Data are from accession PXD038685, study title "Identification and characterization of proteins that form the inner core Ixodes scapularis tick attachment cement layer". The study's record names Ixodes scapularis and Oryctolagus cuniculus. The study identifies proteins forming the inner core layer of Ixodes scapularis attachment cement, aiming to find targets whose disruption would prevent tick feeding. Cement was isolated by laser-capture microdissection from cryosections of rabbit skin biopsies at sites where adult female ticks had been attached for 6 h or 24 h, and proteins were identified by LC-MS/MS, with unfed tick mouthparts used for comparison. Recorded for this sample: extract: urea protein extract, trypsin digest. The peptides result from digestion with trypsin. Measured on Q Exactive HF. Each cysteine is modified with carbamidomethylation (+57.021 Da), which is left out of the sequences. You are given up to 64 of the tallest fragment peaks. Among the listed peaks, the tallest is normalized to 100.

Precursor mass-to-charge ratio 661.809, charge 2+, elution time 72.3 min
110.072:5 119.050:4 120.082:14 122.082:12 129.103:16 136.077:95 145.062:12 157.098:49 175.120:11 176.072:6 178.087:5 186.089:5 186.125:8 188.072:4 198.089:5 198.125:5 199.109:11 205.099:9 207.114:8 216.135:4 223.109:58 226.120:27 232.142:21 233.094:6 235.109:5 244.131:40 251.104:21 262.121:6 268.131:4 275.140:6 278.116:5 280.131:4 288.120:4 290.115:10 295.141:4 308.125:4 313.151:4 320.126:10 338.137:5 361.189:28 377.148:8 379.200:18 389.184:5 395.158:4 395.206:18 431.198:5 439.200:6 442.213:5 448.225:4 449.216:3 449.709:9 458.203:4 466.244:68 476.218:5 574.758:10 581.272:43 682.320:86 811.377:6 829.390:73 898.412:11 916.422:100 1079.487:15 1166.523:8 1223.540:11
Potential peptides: {"VGSYSFTDAYGR": "very high, 99%"}
Formula: C59H83N15O20
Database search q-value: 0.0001
Protein: Cuticle protein, putative (IscW_ISCW016307, B7P5Q2)
Protein's organism: Ixodes scapularis
Observed mass: 1321.603 Da
Residues whose order the peaks leave open: none
Ion assignments:
120.082	imm F
129.103	a2
136.077	imm Y
145.062	internal GS
157.098	b2
175.120	y1
207.114	internal SF-CO
216.135	a3
223.109	internal SY-CO
226.120	b3-H2O
232.142	y2
233.094	internal SY-H2O
235.109	internal SF
244.131	b3
251.104	internal SY
288.120	internal TDA
290.115	internal GSY-H2O
308.125	internal GSY
320.126	internal SYS-H2O
338.137	internal SYS
389.184	b4-H2O
395.158	internal GSYS
395.206	y3
449.216	y4-NH3
449.709	y8-H2O(2+)
466.244	y4
476.218	b5-H2O
574.758	y10-H2O(2+)
581.272	y5
682.320	y6
811.377	y7-H2O
829.390	y7
898.412	y8-H2O
916.422	y8
1079.487	y9
1166.523	y10
1223.540	y11